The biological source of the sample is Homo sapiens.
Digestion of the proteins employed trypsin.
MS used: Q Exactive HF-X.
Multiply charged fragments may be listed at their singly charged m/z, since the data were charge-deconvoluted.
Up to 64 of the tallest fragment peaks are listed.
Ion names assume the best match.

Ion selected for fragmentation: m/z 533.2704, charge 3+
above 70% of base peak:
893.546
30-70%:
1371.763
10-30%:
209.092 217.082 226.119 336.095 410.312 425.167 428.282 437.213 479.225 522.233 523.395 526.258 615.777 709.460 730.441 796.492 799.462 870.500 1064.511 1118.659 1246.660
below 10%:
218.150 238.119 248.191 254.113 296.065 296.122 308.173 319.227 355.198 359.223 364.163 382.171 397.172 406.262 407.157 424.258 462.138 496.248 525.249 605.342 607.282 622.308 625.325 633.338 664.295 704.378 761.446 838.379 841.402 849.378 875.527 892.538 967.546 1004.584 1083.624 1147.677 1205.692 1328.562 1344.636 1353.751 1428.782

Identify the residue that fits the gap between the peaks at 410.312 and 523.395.
The spacing of 113.083 matches leucine or isoleucine (L/I), whose residue mass is 113.084.

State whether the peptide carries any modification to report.
Yes, it is modified: phosphorylation on S3, a heavy SILAC label on R14 and a SILAC label on K15.

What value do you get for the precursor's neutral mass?
Using (m/z − 1.00728) × 3, the mass is 1596.789 Da.

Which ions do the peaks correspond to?
int. PQ 226.119
b3 296.065
b5-H3PO4 382.171
y3 410.312
b5-H2O 462.138
b6-H3PO4 479.225
y4 523.395
b7-H3PO4 607.282
y6 709.460
y7 796.492
y8-H2O 875.527
y8 893.546
y9-NH3 1004.584
y10 1118.659
y11 1205.692
y13-H3PO4 1371.763
y14-H3PO4 1428.782

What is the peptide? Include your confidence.
AGS(+79.97)PSPQPSGELPR(+6.02)K(+4.03), probability 0.90 or AGSPS(+79.97)PQPSGELPR(+6.02)K(+4.03), probability 0.05
Positional isomers that this scan does not fully resolve.

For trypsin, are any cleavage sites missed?
Missed cleavages: none.

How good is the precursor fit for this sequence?
Calculation gives m/z 533.2708, hence an error of -0.8 ppm.

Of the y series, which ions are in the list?
y3, y4, y6, y7, y8, y10 and y11.

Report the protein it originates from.
Rho GTPase-activating protein 45 (ARHGAP45, Q92619), residues 21 to 35.